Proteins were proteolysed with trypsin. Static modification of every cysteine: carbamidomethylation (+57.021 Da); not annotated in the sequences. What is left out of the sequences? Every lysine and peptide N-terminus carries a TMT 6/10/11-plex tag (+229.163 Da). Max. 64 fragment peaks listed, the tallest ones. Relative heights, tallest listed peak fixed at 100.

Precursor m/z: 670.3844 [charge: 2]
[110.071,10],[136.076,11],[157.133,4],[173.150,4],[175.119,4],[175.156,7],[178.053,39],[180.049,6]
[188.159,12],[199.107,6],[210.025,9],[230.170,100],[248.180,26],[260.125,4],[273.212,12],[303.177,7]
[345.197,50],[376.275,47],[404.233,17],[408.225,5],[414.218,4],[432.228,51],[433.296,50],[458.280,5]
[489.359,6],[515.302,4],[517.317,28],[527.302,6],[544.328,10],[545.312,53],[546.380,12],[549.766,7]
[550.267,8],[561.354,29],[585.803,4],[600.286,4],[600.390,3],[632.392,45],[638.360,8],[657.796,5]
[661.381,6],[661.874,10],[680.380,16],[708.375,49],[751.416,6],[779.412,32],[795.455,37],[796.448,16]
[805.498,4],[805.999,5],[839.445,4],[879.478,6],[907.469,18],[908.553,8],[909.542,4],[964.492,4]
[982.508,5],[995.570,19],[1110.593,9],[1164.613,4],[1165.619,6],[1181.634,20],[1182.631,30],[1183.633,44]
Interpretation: DSLYAQGK
Reliability: firm
Modifications: only the fixed ones | Monoisotopic mass: 1338.7549 Da | Mass error: -0.5 ppm | Share of listed intensity explained: 65% | Cleavages seen: 7 of 7 | Order not shown by the fragments: none
Ion assignments:
[110.071,10] unknown,[136.076,11] Imm-Y,[157.133,4] unknown,[173.150,4] unknown,[175.119,4] unknown,[175.156,7] unknown,[178.053,39] unknown,[180.049,6] unknown
[188.159,12] unknown,[199.107,6] unknown,[210.025,9] unknown,[230.170,100] whole tag,[248.180,26] unknown,[260.125,4] unknown,[273.212,12] unknown,[303.177,7] unknown
[345.197,50] b(1),[376.275,47] y(1),[404.233,17] a(2),[408.225,5] unknown,[414.218,4] b(2)-H2O,[432.228,51] b(2),[433.296,50] y(2),[458.280,5] unknown
[489.359,6] unknown,[515.302,4] unknown,[517.317,28] a(3),[527.302,6] b(3)-H2O,[544.328,10] y(3)-NH3,[545.312,53] b(3),[546.380,12] unknown,[549.766,7] unknown
[550.267,8] unknown,[561.354,29] y(3),[585.803,4] unknown,[600.286,4] unknown,[600.390,3] unknown,[632.392,45] y(4),[638.360,8] unknown,[657.796,5] unknown
[661.381,6] precursor-H2O²⁺,[661.874,10] precursor-NH3²⁺,[680.380,16] a(4),[708.375,49] b(4),[751.416,6] a(5),[779.412,32] b(5),[795.455,37] y(5),[796.448,16] unknown
[805.498,4] unknown,[805.999,5] unknown,[839.445,4] unknown,[879.478,6] a(6),[907.469,18] b(6),[908.553,8] unknown,[909.542,4] unknown,[964.492,4] b(7)
[982.508,5] unknown,[995.570,19] y(7),[1110.593,9] unknown,[1164.613,4] unknown,[1165.619,6] unknown,[1181.634,20] unknown,[1182.631,30] unknown,[1183.633,44] unknown